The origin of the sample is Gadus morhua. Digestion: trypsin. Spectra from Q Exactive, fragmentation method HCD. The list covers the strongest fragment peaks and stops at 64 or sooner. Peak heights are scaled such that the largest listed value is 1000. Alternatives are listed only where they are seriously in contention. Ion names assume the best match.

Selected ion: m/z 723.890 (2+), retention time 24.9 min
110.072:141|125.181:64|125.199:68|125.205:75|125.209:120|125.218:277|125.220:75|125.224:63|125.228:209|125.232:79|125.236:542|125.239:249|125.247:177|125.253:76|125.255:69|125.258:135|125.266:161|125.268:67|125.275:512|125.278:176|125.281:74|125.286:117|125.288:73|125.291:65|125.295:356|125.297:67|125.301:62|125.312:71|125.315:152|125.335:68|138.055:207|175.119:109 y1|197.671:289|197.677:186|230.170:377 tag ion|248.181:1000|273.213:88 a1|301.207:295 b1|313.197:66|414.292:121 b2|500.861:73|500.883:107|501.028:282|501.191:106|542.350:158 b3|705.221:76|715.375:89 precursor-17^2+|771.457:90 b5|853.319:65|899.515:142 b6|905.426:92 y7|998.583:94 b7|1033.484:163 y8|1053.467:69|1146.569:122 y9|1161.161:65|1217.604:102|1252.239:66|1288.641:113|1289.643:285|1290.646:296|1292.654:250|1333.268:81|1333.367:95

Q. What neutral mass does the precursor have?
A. A neutral mass of 1445.765 Da follows from (m/z − 1.00728) × 2.

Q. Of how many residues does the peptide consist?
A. 10 residues long.

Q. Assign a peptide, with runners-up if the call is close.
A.
* (tmt)-AIQTQQVNC(cam)R (99%)

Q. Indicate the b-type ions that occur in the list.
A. b1, b2, b3, b5, b6 and b7.

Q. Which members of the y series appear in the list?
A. y1, y7, y8 and y9.

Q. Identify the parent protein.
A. Fibrinogen beta chain (fgb, A0A8C5FEF8), residues 219 to 228.